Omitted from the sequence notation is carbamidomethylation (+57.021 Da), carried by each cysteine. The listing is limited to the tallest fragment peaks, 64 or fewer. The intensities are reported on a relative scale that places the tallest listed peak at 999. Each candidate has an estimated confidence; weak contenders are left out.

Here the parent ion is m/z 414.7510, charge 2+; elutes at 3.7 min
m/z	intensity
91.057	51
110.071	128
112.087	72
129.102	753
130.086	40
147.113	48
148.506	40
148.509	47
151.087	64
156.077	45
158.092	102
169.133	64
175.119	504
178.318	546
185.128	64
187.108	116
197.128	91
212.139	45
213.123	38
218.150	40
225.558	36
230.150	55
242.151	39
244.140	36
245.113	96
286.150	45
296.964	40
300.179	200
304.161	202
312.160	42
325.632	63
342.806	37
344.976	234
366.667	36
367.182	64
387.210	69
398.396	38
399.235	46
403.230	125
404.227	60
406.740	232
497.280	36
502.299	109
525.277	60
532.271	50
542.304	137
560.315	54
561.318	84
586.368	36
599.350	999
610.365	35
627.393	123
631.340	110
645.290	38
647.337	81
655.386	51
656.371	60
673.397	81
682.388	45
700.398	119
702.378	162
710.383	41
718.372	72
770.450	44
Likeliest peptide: KTPVVER, firm
Modifications: none
Precursor error: +1.1 ppm
Neutral mass: 827.487 Da
Peak annotations:
91.057	51	?
110.071	128	?
112.087	72	immonium R-NH3
129.102	753	?
130.086	40	?
147.113	48	?
148.506	40	?
148.509	47	?
151.087	64	?
156.077	45	?
158.092	102	y1-NH3
169.133	64	?
175.119	504	y1
178.318	546	?
185.128	64	?
187.108	116	?
197.128	91	?
212.139	45	b2-H2O
213.123	38	b2-NH3
218.150	40	?
225.558	36	?
230.150	55	b2
242.151	39	?
244.140	36	?
245.113	96	?
286.150	45	y2-H2O
296.964	40	?
300.179	200	y5(2+)
304.161	202	y2
312.160	42	?
325.632	63	?
342.806	37	?
344.976	234	?
366.667	36	?
367.182	64	?
387.210	69	?
398.396	38	?
399.235	46	?
403.230	125	y3
404.227	60	?
406.740	232	?
497.280	36	?
502.299	109	y4
525.277	60	?
532.271	50	?
542.304	137	?
560.315	54	?
561.318	84	?
586.368	36	?
599.350	999	y5
610.365	35	?
627.393	123	?
631.340	110	?
645.290	38	?
647.337	81	?
655.386	51	?
656.371	60	?
673.397	81	?
682.388	45	y6-H2O
700.398	119	y6
702.378	162	?
710.383	41	?
718.372	72	?
770.450	44	?

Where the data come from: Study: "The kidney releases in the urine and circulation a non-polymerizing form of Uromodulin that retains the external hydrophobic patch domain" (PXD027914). Recorded for this sample: organism: Homo sapiens; method: Orbitrap Fusion Lumos, trypsin digest, EThcD. The protease used was trypsin. Which fragmentation method? HCD.